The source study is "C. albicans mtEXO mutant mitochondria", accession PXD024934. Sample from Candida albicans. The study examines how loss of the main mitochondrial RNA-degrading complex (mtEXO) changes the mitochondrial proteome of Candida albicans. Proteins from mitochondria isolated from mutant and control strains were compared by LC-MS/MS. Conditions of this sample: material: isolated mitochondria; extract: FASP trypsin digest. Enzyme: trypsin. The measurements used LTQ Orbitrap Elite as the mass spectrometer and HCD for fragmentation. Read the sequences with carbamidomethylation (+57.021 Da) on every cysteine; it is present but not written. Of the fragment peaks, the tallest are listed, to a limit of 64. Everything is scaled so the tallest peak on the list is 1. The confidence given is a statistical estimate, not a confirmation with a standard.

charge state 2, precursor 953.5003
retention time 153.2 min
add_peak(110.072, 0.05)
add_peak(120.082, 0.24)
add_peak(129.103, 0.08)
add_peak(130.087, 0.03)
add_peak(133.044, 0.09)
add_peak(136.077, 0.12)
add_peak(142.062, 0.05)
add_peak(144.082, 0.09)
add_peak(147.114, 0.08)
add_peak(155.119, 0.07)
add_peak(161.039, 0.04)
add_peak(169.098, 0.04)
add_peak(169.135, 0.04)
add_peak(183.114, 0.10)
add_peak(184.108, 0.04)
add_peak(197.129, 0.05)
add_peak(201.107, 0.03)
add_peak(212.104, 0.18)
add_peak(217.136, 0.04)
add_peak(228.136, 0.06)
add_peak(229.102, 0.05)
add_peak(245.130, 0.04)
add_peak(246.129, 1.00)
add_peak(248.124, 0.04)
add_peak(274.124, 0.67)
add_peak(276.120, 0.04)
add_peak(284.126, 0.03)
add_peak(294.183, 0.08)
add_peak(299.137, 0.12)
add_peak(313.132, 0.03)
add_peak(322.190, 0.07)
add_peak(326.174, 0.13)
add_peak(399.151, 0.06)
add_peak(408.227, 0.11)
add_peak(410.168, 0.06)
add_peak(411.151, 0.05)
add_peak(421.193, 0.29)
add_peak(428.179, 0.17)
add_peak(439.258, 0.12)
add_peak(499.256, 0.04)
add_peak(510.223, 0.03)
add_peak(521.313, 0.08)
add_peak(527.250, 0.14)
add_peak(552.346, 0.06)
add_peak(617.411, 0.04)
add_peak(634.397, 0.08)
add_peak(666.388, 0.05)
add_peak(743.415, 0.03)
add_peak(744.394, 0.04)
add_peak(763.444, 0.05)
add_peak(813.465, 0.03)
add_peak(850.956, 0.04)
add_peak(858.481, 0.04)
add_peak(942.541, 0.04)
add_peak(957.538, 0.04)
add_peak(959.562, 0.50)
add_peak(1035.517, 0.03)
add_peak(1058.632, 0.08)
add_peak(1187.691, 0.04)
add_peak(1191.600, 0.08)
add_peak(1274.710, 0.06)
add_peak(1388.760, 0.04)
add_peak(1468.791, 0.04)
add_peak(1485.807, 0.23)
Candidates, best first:
#1 CLFPNSEVPVELLNFK [99%]
PTMs: only the fixed ones
Error: +8.1 ppm
Explained intensity: 78%
Bond coverage: 12 of 15
From protein: Mitochondrial peculiar membrane protein 1 (CAALFM_CR03120WA, A0A1D8PSE0)
Measured neutral mass: 1904.986 Da
Assignments: 246.129: a2, 274.124: b2, 959.562: y8, 421.193: b3, 120.082: imm(F), 1485.807: y13, 212.104: int PN, 428.179: int PNSE, 527.250: int PNSEV, 326.174: int EVP, 439.258: int PVEL, 299.137: int PNS, 408.227: y3, 133.044: a1, 521.313: y4, 634.397: y5, 1058.632: y9, 294.183: y2, 129.103: y1-H2O, 147.114: y1, 1274.710: y11, 228.136: int LN, 552.346: int PVELL, 197.129: int VP, 763.444: y6, 666.388: int PVELLN, 169.135: int VP-CO, 1388.760: y12, 1468.791: y13-NH3, 217.136: int FP-CO, 245.130: int FP, 184.108: int PN-CO, 942.541: y8-NH3, 130.087: y1-NH3, 743.415: y13++